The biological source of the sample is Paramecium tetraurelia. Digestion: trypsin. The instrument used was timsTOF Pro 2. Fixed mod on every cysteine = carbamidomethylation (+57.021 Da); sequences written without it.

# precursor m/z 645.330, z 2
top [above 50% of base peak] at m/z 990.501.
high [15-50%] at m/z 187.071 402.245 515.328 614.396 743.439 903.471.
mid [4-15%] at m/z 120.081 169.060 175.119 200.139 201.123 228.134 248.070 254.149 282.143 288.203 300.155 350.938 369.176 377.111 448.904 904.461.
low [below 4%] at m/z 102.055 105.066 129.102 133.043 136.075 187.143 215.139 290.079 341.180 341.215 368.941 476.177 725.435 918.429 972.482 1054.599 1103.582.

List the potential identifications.
EGISCEVINLR - 99%

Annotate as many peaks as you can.
- 102.055: a1
- 133.043: immonium C(cam)
- 169.060: b2-H2O
- 175.119: y1
- 187.071: b2
- 200.139: internal IN-CO
- 201.123: internal IS
- 228.134: internal IN
- 248.070: internal SC
- 282.143: b3-H2O
- 288.203: y2
- 290.079: internal CE
- 300.155: b3
- 341.215: internal INL
- 369.176: b4-H2O
- 377.111: internal SCE
- 402.245: y3
- 476.177: internal SCEV
- 515.328: y4
- 614.396: y5
- 725.435: y6-H2O
- 743.439: y6
- 903.471: y7
- 972.482: y8-H2O
- 990.501: y8
- 1103.582: y9

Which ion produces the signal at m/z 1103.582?
The peak at m/z 1103.582 is assigned to y9, which represents the last 9 residues (ISCEVINLR), charge 1+.

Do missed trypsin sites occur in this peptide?
No, none.

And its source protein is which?
Pyruvate dehydrogenase E1 component subunit beta (GSPATT00033463001, A0BYJ3), residues 250 to 260; number of other genes with the same peptide: 3.

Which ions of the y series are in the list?
y1, y2, y3, y4, y5, y6, y7, y8 and y9.